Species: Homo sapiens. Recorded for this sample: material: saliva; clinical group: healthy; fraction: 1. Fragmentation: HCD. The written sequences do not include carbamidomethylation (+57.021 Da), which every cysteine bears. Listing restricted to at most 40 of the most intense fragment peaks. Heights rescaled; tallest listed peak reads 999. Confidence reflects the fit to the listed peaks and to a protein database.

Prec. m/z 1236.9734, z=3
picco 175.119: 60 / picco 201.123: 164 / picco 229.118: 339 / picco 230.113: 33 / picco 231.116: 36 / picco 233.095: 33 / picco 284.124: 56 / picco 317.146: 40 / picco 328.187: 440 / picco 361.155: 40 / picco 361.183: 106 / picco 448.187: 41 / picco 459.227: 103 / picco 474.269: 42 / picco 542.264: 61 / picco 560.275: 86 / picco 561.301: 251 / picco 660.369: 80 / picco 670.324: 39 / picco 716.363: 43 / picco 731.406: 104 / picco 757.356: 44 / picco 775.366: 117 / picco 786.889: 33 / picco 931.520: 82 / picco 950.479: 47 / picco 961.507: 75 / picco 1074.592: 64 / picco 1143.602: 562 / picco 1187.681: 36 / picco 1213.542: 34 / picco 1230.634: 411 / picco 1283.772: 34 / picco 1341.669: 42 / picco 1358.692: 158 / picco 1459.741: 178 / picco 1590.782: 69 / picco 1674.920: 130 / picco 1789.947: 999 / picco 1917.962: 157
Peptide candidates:
#1 (+42.01)-TQVFISLLLWISGAYGDIVMTQSPDSLAVSLGER | 0.90
PTMs: acetylation on the N-terminus | Formula: C168H266N40O52S | Calculated monoisotopic mass: 3707.9121 Da | Share of listed intensity explained: 67% | Taxon: Homo sapiens | Observed mass: 3707.898 Da
Peak labels: y11 (1143.602), int(DIV) (328.187), y12 (1230.634), int(DI) (229.118), y5 (561.301), y14 (1459.741), int(IS) (201.123), y13 (1358.692), y18 (1917.962), y3 (361.183), y7 (731.406), int(DIVM) (459.227), y9 (931.520), y6 (660.369), y15 (1590.782), y1 (175.119), y18-18^2 (950.479), y4 (474.269), y13-17 (1341.669), int(MTQS) (448.187), int(TQS) (317.146), int(MTQ) (361.155), int(VM) (231.116), y15-18^2 (786.889), int(TQ) (230.113), int(MT) (233.095)